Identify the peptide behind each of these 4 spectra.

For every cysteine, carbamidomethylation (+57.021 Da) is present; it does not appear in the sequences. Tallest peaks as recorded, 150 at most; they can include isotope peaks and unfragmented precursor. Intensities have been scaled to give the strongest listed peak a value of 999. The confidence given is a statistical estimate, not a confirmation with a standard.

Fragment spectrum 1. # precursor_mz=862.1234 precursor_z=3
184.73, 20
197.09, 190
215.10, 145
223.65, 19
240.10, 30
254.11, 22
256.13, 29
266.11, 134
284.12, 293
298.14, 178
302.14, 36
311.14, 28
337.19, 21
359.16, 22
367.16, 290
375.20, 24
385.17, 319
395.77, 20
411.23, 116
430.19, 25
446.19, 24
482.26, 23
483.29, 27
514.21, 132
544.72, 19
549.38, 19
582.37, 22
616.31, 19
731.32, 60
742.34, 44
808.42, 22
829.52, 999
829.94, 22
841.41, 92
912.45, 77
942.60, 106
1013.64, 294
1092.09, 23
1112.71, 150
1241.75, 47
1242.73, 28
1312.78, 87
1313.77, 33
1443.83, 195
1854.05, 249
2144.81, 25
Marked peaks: y8 (829.52), y9 (942.60), y10 (1013.64), y11 (1112.71), y12 (1241.75), y13 (1312.78), y14 (1443.83), y18 (1854.05), b2 (215.10), b3 (302.14), b7 (731.32), b2-H2O (197.09), b3-H2O (284.12), b4-H2O (385.17), b5-H2O (514.21), PAS internal (256.13), PAE internal (298.14), TEQ internal (359.16), PAEI internal (411.23), STEQ internal (446.19), PASVK internal (483.29)
Proposed peptide: [Acetyl]-ATSTEQAPAEIMAEVAIPASVKVTK (90%)
Chemical formula: C112H190N28O39S | Calculated mass: 2583.3466 Da | Backbone bonds with an ion: 10 of 24 | Protein match: Large ribosomal subunit protein uL6 (rpl6p, A0A060HGG4) | Observed mass: 2583.348 Da | Order not shown by the fragments: A1-T2, T4-A7, P8-I11, P18-K25

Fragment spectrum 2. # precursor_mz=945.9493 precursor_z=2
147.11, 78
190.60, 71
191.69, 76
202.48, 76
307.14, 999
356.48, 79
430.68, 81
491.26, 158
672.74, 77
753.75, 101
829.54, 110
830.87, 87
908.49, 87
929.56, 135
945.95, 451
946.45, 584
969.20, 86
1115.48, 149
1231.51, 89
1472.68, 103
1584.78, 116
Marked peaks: y1 (147.11), y2 (307.14), y4 (491.26), b10 (1115.48), b15 (1584.78), precursor^2+ (945.95), precursor^2+ isotope (946.45)
Proposed peptide: SEIVRADNDDVADAICK (90%)
Chemical formula: C76H127N23O31S | Calculated mass: 1889.8789 Da | Backbone bonds with an ion: 4 of 16 | Protein match: Putative UspA domain protein (NVIE_028660, A0A060HUN3) | Observed mass: 1889.884 Da | Order not shown by the fragments: S1-D10, V11-D13, A14-I15

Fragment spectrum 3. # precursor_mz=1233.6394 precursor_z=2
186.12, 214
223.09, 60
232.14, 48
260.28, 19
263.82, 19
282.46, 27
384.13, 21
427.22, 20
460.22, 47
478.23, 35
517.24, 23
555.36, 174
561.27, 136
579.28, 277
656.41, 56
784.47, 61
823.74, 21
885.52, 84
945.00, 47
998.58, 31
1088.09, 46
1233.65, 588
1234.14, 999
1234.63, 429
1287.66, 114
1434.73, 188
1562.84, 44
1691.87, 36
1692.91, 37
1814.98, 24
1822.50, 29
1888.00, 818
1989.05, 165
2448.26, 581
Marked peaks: y2 (232.14), y5 (555.36), y6 (656.41), y8 (784.47), y9 (885.52), y10 (998.58), y12 (1287.66), y13 (1434.73), y14 (1562.84), y15 (1691.87), y17 (1888.00), y18 (1989.05), b4 (478.23), b5 (579.28), b4-H2O (460.22), b5-H2O (561.27), GK internal (186.12)
Proposed peptide: EYGKTPVEKFCELTGATPILGR (99%)
Chemical formula: C110H176N28O34S | Calculated mass: 2465.2624 Da | Backbone bonds with an ion: 12 of 21 | Protein match: Small ribosomal subunit protein uS2 (rps2p, A0A060HFP8) | Observed mass: 2465.264 Da | Order not shown by the fragments: E1-K4, P6-V7, C11-E12, G15-A16, P18-L20, G21-R22

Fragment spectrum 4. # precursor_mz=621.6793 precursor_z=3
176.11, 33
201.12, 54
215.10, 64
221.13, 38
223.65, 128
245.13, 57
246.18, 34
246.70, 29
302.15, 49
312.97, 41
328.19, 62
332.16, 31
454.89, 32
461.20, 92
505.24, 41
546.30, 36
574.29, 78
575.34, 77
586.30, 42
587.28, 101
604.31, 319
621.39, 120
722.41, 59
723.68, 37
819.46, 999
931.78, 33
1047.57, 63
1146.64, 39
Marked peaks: y2 (246.18), y5 (575.34), y6 (722.41), y7 (819.46), y9 (1047.57), y10 (1146.64), b5 (505.24), b6 (604.31), b3-H2O (302.15), b6-H2O (586.30), b6-NH3 (587.28), a2 (221.13), VD internal (215.10), PF internal (245.13), LVD internal (328.19), PFS internal (332.16), PFSE internal (461.20), PFSEI internal (574.29)
Proposed peptide: FTAANVLVDLPFSEIVK (99%)
Chemical formula: C88H139N19O25 | Calculated mass: 1862.0190 Da | Backbone bonds with an ion: 8 of 16 | Protein match: Uncharacterized protein (NVIE_010650, A0A060HNZ6) | Observed mass: 1862.016 Da | Order not shown by the fragments: F1-N5, D9-L10, S13-I15, V16-K17

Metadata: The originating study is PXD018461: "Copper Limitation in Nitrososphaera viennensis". Organism: Nitrososphaera viennensis EN76. Digestion was done with trypsin. Acquisition was done on Q Exactive Plus. Fragment peaks have been charge-reduced to 1+ wherever their charge could be determined.